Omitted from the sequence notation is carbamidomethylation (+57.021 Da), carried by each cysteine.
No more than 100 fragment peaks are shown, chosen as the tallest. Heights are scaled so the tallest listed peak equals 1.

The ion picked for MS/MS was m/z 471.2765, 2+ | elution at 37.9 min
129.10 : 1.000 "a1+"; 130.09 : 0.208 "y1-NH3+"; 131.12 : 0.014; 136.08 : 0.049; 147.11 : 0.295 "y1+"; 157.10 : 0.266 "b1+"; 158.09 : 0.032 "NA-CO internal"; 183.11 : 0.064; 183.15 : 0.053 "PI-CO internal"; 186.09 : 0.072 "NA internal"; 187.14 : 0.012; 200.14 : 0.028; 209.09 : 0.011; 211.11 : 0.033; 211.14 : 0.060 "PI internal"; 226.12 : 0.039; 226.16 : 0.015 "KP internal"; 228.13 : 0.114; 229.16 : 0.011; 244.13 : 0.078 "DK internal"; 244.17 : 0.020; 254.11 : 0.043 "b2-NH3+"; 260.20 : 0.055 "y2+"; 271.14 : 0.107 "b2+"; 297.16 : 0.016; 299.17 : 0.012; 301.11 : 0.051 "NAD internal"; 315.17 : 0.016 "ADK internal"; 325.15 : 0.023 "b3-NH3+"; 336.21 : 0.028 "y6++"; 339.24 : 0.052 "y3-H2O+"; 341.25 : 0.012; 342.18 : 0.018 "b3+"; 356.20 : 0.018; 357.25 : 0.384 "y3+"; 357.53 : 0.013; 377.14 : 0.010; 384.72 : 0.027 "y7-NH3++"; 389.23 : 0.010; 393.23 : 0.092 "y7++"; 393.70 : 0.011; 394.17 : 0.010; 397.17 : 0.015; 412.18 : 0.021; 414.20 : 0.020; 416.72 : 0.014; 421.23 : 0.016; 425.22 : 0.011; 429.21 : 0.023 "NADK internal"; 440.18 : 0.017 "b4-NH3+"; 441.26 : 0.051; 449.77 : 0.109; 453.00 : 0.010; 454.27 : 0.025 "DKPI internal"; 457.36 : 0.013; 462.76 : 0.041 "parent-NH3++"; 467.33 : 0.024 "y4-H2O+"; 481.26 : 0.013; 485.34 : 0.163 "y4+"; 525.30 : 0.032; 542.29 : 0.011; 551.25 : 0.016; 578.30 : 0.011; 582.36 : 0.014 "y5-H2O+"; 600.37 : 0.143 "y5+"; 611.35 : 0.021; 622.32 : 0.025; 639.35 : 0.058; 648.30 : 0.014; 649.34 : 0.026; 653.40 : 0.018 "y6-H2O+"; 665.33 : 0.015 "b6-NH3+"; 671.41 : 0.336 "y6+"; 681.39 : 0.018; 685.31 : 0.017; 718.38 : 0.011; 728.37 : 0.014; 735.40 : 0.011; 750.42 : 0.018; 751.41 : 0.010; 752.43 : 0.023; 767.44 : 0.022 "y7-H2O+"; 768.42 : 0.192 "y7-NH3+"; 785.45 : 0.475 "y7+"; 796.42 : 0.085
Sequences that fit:
- [Carbamyl]-LNADKPIK (0.85)
Theoretical neutral mass: 940.5342 Da
Matched intensity: 79%
Bonds covered: 7 of 7
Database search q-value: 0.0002
Source protein: F-box-like/WD repeat-containing protein TBL1XR1 (LOC113492719, A0A7E5VCX7)
Observed mass: 940.538 Da
Residues the ladder does not order: none

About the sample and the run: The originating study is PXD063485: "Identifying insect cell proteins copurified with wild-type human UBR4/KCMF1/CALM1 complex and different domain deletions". Sample organism: Trichoplusia ni. Experimental condition: strain: High Five cells; material: purified recombinant human UBR4/KCMF1/CALM1 complex with copurified insect proteins; extract: HisTrap affinity and size-exclusion purification. The digesting enzyme was trypsin. The spectra come from Orbitrap Exploris 480, and fragmentation was by HCD.